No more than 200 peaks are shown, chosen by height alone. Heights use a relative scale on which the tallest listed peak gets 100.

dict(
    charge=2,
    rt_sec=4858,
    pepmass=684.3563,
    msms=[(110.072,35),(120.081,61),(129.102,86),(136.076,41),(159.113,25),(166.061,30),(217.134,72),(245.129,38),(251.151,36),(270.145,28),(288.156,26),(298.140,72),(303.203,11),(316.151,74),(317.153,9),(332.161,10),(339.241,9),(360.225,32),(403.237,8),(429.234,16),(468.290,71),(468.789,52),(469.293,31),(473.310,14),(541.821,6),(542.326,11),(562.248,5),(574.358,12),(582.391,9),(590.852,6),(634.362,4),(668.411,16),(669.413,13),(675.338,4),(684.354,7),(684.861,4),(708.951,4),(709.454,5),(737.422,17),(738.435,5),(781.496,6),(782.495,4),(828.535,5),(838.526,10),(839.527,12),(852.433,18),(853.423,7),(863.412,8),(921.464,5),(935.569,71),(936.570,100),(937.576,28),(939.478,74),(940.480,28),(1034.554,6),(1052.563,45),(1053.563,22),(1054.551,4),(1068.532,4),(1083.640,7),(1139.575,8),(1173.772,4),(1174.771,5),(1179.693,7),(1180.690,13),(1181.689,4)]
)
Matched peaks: 303.203 [y3 +GVK] | 360.225 [y4 +G] | 473.310 [y5 +I] | 574.358 [y6 +T] | 737.422 [y7 +Y] | 939.478 [y9 +SD] | 1052.563 [y10 +L] | 316.151 [b3 +[Acetyl]-SSV] | 429.234 [b4 +L] | 129.102 [y1-H2O] | 921.464 [y9-H2O] | 1034.554 [y10-H2O] | 298.140 [b3-H2O] | 288.156 [a3] | 684.354 [prec^2+] | 136.076 [imm(Y)] | 317.153 [b3 iso1] | 684.861 [prec^2+ iso1] | 940.480 [y9 iso1] | 1053.563 [y10 iso1]
Top hit: [Acetyl]-SSVLSDYTIGGVK
Confidence in the match: confident, 99%
Elemental formula: C60H98N14O22
Share of listed intensity explained: 39%
Cleavages seen: 7 of 12
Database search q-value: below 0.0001
From protein: Fanconi anemia group J protein homolog (Brip1, Q5SXJ3)
Protein positions: 2-14
Neutral mass: 1366.698 Da
Order taken from the database: S1-V3, S5-D6, G11-K13

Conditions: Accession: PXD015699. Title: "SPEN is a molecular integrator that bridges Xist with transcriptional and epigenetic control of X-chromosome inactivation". The sample was prepared from Mus musculus. The sample: material: nuclear extract; extract: GFP-trap immunoprecipitate. Enzyme: trypsin. Instrument = Q Exactive HF-X; fragmentation = HCD.